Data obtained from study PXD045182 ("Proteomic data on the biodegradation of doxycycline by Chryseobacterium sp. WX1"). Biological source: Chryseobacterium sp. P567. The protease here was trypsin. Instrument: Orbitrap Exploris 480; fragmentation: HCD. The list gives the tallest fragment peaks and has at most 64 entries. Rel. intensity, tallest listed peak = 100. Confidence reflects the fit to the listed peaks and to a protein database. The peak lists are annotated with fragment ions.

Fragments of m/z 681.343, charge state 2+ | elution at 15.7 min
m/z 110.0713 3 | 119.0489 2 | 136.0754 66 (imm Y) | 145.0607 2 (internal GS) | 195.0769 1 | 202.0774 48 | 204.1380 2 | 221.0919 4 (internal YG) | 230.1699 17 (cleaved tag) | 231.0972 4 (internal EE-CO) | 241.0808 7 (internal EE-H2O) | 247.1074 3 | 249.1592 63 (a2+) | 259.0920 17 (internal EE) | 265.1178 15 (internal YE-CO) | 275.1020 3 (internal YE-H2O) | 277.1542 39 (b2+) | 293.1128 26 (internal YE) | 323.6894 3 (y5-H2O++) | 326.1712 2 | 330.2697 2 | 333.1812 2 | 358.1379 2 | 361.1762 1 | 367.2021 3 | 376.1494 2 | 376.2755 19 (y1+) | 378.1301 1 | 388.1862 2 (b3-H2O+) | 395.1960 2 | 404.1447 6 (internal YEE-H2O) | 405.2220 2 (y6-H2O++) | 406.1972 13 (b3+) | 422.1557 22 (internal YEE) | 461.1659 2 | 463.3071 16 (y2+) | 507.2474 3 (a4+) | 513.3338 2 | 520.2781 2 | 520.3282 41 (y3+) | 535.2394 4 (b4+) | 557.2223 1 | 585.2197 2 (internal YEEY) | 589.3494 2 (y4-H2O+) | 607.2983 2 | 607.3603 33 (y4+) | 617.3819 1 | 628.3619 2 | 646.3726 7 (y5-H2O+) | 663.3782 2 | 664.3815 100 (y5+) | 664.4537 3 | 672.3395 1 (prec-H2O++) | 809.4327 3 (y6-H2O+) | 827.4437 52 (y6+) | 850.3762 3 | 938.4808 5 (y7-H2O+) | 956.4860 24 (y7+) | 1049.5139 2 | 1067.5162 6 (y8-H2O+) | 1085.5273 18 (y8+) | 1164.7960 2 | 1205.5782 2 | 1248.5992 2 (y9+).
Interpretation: IYEEYGSGSK[TMT6plex] [0.99]
Mods: a TMT 6/10/11-plex tag on K10
Molecular formula: C58[13C]4H93N12[15N]O21
Theoretical neutral mass: 1360.6714 Da
Intensity explained: 86%
Cleavages seen: 9 of 9
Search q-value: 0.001
Protein match: Type IX secretion system sortase PorU (porU, A0A411DIV1)
Location: 579-588
Neutral mass: 1360.671 Da
Order not fixed by the main ion series: none